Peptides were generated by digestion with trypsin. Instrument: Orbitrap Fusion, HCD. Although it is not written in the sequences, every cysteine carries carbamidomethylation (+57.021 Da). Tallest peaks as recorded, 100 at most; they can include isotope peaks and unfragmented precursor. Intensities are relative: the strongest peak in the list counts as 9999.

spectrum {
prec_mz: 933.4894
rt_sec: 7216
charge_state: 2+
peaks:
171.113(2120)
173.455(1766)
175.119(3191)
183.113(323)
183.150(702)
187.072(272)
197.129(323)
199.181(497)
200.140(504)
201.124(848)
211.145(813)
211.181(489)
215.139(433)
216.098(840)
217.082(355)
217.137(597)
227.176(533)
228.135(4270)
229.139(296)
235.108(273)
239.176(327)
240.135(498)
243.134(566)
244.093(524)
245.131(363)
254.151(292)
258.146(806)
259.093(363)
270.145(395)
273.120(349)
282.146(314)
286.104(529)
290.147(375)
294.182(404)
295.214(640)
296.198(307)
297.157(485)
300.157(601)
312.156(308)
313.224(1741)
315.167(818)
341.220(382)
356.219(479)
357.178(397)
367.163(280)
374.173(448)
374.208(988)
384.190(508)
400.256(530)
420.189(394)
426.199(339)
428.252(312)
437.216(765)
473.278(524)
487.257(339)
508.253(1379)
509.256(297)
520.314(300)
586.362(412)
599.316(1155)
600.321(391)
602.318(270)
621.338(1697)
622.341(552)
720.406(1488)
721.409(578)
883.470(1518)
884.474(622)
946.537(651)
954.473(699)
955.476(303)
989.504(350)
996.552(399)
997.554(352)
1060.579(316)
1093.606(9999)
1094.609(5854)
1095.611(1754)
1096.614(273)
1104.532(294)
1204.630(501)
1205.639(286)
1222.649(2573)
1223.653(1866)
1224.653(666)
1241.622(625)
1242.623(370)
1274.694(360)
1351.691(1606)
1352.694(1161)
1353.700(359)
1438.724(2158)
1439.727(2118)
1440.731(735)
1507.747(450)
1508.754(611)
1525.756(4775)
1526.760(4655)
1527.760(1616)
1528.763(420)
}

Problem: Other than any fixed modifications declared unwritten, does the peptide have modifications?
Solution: No, none.

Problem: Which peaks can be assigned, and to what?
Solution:
175.119: y1 +R
290.147: y2 +D
437.216: y3 +F
508.253: y4 +A
621.338: y5 +L
720.406: y6 +V
883.470: y7 +Y
996.552: y8 +L
1093.606: y9 +P
1222.649: y10 +E
1351.691: y11 +E
1438.724: y12 +S
1525.756: y13 +S
171.113: b2 +GL
228.135: b3 +G
341.220: b4 +I
428.252: b5 +S
273.120: y2-NH3
420.189: y3-NH3
1204.630: y10-H2O
1507.747: y13-H2O
200.140: a3
313.224: a4
400.256: a5
183.113: internal-IS-H2O
183.150: internal-PL-CO
201.124: internal-IS
211.145: internal-PL
217.082: internal-SE
240.135: internal-GIS-H2O
258.146: internal-GIS
259.093: internal-EE
374.208: internal-PLY
473.278: internal-PLYV
586.362: internal-PLYVL
229.139: b3+i
509.256: y4+i
622.341: y5+i
721.409: y6+i
884.474: y7+i
997.554: y8+i
1094.609: y9+i
1095.611: y9+2i
1096.614: y9+3i
1205.639: y10-H2O+i
1223.653: y10+i
1224.653: y10+2i
1352.694: y11+i
1353.700: y11+2i
1439.727: y12+i
1440.731: y12+2i
1508.754: y13-H2O+i
1526.760: y13+i
1527.760: y13+2i
1528.763: y13+3i

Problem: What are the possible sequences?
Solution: GLGISSEEPLYVLAFDR, confident

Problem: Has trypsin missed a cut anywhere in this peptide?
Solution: Missed cleavages: none.

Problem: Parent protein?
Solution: tRNA-specific 2-thiouridylase MnmA 1 (mnmA1, Q8R5X3), residues 250 to 266.

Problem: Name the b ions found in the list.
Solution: b2, b3, b4 and b5.

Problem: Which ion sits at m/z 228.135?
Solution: Peak m/z 228.135 -> b3: the first 3 residues (GLG), charge 1+.